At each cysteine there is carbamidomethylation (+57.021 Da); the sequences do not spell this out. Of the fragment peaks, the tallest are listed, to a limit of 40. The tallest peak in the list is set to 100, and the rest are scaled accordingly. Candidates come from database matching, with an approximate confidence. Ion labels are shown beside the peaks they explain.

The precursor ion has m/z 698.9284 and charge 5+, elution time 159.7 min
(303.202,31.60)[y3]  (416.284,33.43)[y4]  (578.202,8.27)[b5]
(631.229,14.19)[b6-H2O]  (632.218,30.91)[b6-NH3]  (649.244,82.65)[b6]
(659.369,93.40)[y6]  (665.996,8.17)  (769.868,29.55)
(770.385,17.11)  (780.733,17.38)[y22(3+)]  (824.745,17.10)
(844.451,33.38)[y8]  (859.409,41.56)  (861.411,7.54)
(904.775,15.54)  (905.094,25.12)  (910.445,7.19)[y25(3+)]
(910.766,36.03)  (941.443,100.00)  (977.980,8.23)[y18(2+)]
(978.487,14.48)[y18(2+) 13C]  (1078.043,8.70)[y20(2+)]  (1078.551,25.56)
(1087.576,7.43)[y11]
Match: TAMCNALEEMGQTVEVHHHEVATAGQNEIGVK (90%)
Mods: only the fixed ones
Precursor mass error: -0.5 ppm
Share of listed intensity explained: 55%
Bond coverage: 11 of 31
Protein's organism: Pseudomonas putida
Order not fixed by the main ion series: T1-N5, E8-M10, G11-Q12, T13-V14, E15-V21, A22-A24, G25-Q26, N27-E28, G30-K32

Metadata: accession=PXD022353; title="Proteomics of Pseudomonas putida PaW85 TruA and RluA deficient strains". The analysed material came from Pseudomonas putida KT2440. Recorded for this sample: strain: PaW85 (KT2440 isogenic); material: whole cells; genotype: wild type; medium: M9 glucose + casamino acids; time: mid-log phase. Digestion: trypsin. Data acquired on LTQ Orbitrap XL.